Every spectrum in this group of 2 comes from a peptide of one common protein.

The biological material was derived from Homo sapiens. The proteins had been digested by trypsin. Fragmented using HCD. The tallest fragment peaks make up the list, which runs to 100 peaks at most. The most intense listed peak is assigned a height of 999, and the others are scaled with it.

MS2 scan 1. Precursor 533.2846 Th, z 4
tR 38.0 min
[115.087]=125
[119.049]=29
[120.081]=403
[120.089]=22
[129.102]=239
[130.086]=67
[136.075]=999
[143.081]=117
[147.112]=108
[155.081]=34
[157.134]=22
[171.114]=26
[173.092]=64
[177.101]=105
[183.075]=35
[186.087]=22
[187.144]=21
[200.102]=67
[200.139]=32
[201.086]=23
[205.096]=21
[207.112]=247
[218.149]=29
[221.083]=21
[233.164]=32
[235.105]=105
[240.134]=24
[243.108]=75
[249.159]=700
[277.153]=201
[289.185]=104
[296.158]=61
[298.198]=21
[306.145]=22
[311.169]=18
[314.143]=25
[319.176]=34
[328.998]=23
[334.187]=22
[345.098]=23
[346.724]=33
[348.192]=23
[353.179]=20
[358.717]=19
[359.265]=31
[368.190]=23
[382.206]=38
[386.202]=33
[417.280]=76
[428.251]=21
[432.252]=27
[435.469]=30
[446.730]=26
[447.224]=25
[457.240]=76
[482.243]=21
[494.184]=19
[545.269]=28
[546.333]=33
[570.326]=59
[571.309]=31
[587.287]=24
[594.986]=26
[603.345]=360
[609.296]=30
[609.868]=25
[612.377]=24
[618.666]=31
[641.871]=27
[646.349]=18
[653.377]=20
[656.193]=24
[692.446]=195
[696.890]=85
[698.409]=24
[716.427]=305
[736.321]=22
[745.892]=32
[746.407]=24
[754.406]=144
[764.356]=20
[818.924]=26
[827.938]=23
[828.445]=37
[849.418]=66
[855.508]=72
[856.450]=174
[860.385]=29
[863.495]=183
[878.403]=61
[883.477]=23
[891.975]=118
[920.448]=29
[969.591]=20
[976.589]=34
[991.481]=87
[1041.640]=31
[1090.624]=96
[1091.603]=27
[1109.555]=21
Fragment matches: 147.11 -> y1 | 218.15 -> y2 | 289.19 -> y3 | 417.28 -> y4 | 603.35 -> y6 | 716.43 -> y7 | 358.72 -> y7 2+ | 863.50 -> y8 | 432.25 -> y8 2+ | 976.59 -> y9 | 1090.62 -> y10 | 609.87 -> y11 2+ | 653.38 -> y12 2+ | 696.89 -> y13 2+ | 754.41 -> y14 2+ | 827.94 -> y15 2+ | 856.45 -> y16 2+ | 571.31 -> y16 3+ | 891.98 -> y17 2+ | 594.99 -> y17 3+ | 618.67 -> y18 3+ | 277.15 -> b2 | 348.19 -> b3 | 129.10 -> y1-H2O | 130.09 -> y1-NH3 | 200.14 -> y2-H2O | 698.41 -> y7-H2O | 745.89 -> y14-NH3 2+ | 249.16 -> a2 | 115.09 -> int AA-CO | 143.08 -> int AA | 171.11 -> int LG | 177.10 -> int GF-CO | 200.10 -> int AAG | 205.10 -> int GF | 207.11 -> int YA-CO | 235.11 -> int YA | 306.15 -> int YAA | 386.20 -> int GEKA | 428.25 -> int LGEK | 447.22 -> int FLGE | 120.08 -> imm F | 136.08 -> imm Y | 828.45 -> y15 2+ M+1
Peptide candidates:
1) IYAAGFDSSKNIFLGEKAAK, 0.99

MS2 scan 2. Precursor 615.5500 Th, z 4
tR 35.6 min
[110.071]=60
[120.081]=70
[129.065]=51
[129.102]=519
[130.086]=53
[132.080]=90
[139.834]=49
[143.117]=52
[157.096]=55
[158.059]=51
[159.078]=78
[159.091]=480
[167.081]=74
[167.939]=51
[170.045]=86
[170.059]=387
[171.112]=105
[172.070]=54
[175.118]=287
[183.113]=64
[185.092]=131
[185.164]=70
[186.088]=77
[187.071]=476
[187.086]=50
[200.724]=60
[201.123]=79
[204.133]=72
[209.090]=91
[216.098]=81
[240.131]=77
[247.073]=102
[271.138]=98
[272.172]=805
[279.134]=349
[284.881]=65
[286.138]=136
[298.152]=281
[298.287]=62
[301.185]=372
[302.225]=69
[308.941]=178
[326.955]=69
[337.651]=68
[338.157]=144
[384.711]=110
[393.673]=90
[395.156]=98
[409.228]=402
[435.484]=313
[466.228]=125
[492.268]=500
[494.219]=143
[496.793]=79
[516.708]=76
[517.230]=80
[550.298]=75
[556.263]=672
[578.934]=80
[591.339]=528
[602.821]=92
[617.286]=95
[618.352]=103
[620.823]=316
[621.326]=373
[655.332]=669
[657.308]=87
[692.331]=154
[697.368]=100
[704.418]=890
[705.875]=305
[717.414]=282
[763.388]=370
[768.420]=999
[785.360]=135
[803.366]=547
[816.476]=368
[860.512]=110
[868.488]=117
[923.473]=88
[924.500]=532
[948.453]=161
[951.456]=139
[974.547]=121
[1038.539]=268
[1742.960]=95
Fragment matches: 175.12 -> y1 | 272.17 -> y2 | 409.23 -> y3 | 556.26 -> y4 | 655.33 -> y5 | 768.42 -> y6 | 384.71 -> y6 2+ | 924.50 -> y8 | 1038.54 -> y9 | 620.82 -> y11 2+ | 705.88 -> y13 2+ | 763.39 -> y14 2+ | 338.16 -> b6 2+ | 803.37 -> b7 | 492.27 -> y4-CH4SO | 704.42 -> y6-CH4SO | 860.51 -> y8-CH4SO | 974.55 -> y9-CH4SO | 697.37 -> y13-NH3 2+ | 298.15 -> b2-NH3 | 785.36 -> b7-H2O | 393.67 -> b7-NH3 2+ | 516.71 -> b9-NH3 2+ | 129.10 -> int GV-CO | 143.12 -> int GL-CO | 157.10 -> int GV | 171.11 -> int GL | 172.07 -> int NG | 186.09 -> int GQ | 216.10 -> int TN | 247.07 -> int MD | 271.14 -> int NGV | 286.14 -> int DGL | 110.07 -> imm H | 159.09 -> imm W | 621.33 -> y11 2+ M+1
Peptide candidates:
1) WKTSDGQMDGLTTNGVLVM(ox)HPR, 0.99

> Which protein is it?
E3 ubiquitin-protein ligase pellino homolog 1 (PELI1, Q96FA3).

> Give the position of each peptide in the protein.
IYAAGFDSSKNIFLGEKAAK (153-172), WKTSDGQMDGLTTNGVLVMHPR (173-194).

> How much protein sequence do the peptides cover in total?
Covered residues: 42/418 (10%).